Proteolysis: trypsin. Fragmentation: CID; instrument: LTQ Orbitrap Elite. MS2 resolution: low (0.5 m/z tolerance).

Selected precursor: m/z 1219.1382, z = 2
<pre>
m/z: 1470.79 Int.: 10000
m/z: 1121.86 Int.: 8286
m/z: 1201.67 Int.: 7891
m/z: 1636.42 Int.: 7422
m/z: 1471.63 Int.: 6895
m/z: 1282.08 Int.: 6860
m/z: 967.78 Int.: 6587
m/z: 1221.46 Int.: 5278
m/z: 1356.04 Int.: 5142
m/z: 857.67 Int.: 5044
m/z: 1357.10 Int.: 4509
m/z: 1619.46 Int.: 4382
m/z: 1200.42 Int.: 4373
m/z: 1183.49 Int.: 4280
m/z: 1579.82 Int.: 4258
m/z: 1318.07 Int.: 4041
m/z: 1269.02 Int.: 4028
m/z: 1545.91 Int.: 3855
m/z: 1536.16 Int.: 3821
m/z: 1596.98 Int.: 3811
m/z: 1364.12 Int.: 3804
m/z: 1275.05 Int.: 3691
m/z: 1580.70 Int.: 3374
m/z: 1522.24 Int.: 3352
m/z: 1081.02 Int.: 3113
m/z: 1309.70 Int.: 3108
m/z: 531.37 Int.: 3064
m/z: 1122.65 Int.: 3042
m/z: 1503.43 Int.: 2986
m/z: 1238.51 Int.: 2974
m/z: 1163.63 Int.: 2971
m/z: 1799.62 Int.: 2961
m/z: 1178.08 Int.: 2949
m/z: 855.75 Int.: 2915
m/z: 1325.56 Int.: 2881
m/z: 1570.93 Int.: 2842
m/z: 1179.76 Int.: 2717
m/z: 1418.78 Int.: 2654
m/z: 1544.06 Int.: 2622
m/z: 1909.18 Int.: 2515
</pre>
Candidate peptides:
1) ADILLLDNVDSFTYNLVDQLR [0.90]
Chemical formula: C109H173N27O36
Calculated mass: 2436.2537 Da
Precursor error: +3.4 ppm
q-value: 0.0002
Assigned peaks: y4 at 531.37 | y7 at 857.67 | b9 at 967.78 | y9 at 1121.86 | y10 at 1269.02 | y11 at 1356.04 | y11 13C at 1357.10 | y12 at 1470.79 | y12 13C at 1471.63